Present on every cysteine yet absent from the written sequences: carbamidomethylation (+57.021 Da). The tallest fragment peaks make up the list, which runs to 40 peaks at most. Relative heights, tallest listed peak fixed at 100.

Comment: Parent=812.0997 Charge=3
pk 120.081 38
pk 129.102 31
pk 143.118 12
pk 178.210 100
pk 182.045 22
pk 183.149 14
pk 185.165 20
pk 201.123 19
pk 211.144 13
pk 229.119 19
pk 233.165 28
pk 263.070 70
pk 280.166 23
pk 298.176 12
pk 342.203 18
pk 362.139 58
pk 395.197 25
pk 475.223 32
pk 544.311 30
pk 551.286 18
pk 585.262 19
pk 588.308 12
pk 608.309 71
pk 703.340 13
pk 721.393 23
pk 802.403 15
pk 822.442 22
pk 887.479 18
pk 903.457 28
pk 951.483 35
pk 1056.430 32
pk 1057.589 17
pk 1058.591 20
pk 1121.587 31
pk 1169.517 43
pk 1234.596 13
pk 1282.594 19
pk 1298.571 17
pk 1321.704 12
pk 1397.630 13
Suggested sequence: DM[Oxidation]VLLDVTPLSLGIETLGGVM[Oxidation]TK
ID confidence: 0.99
Runners-up: n/a
Share of listed intensity explained: 65% | Bonds covered: 15 of 22 | Neutral mass: 2433.277 Da
Peaks accounted for: 395.20: y3, 551.29: y5, 608.31: y6, 721.39: y7, 822.44: y8, 951.48: y9, 1121.59: y11, 1321.70: y13, 263.07: b2, 362.14: b3, 475.22: b4, 588.31: b5, 703.34: b6, 802.40: b7, 903.46: b8, 129.10: y1-18, 544.31: y6-64, 887.48: y9-64, 1057.59: y11-64, 183.15: int. PL-28, 201.12: int. VT, 211.14: int. PL, 229.12: int. LD, 280.17: int. VTP-18, 298.18: int. VTP, 342.20: int. LLD, 1058.59: y11-64 13C

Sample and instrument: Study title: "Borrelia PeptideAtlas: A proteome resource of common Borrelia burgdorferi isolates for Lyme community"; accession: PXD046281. This one is from Borreliella burgdorferi. The sample: run type: fraction series; strain: B31-5A4; extract: total proteome, high pH reversed-phase fractionation; fraction: fraction 12.